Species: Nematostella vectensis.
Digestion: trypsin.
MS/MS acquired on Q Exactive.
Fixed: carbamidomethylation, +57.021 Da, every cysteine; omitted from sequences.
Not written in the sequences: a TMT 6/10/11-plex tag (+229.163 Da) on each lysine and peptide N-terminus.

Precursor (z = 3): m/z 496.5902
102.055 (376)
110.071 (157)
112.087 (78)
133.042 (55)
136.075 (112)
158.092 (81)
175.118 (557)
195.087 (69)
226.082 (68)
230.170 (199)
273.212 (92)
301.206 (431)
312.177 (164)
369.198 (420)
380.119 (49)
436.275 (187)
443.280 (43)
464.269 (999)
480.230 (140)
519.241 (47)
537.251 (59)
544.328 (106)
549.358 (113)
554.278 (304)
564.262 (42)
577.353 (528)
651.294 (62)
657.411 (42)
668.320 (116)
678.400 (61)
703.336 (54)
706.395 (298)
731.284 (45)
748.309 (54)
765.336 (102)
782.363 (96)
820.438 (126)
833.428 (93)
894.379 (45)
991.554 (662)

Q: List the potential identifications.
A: AYLENNGQGHR (0.99)

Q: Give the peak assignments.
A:
- b2, 464.269
- y1, 175.118
- b3, 577.353
- b1, 301.206
- y3, 369.198
- imm(E), 102.055
- y5, 554.278
- b4, 706.395
- intact tag, 230.170
- a2, 436.275
- y2, 312.177
- imm(H), 110.071
- y4-NH3, 480.230
- b5, 820.438
- y6, 668.320
- a3, 549.358
- imm(Y), 136.075
- y7-NH3, 765.336
- y7, 782.363
- a1, 273.212
- y1-NH3, 158.092
- imm(R-NH3), 112.087
- internal GH, 195.087
- y6-NH3, 651.294
- a4, 678.400
- y5-NH3, 537.251
- y8-NH3, 894.379